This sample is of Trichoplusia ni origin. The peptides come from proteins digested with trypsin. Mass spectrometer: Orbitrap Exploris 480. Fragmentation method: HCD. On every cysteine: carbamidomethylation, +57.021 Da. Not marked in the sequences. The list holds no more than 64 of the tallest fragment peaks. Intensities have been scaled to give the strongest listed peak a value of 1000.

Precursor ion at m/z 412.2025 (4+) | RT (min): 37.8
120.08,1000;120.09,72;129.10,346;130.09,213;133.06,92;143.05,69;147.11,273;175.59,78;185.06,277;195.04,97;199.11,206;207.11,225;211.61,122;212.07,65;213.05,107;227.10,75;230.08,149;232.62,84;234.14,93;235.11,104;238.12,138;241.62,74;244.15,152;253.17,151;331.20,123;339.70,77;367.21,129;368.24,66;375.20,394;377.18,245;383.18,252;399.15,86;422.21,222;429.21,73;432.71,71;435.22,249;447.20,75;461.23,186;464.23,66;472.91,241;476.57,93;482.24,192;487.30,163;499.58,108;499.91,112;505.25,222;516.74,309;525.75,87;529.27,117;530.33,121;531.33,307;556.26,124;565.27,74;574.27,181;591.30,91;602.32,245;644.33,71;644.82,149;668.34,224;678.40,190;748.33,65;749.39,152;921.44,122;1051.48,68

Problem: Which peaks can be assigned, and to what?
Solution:
mz,ion
147.11,y1 +K
234.14,y2 +S
331.20,y3 +P
487.30,y4 +R
244.15,y4++
602.32,y5 +D
749.39,y6 +F
375.20,y6++
432.71,y7++ +D
921.44,y8 +G
461.23,y8++
525.75,y9++ +E
574.27,y10++ +P
383.18,y10+++
435.22,y11+++ +R
472.91,y12+++ +L
230.08,b2 +DN
129.10,y1-H2O
130.09,y1-NH3
516.74,y9-H2O++
565.27,y10-H2O++
212.07,b2-H2O
213.05,b2-NH3
482.24,b4-NH3
241.62,b4-NH3++
199.11,internal-PE-CO
227.10,internal-PE
399.15,internal-PEGD
120.08,Imm-F

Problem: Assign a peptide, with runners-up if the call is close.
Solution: DNLRPEGDFDRPSK 99%

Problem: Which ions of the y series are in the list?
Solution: y1, y2, y3, y4, y5, y6, y7, y8, y9, y10, y11 and y12.

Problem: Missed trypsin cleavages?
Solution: Missed cleavages: none.

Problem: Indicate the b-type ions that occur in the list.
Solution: b2.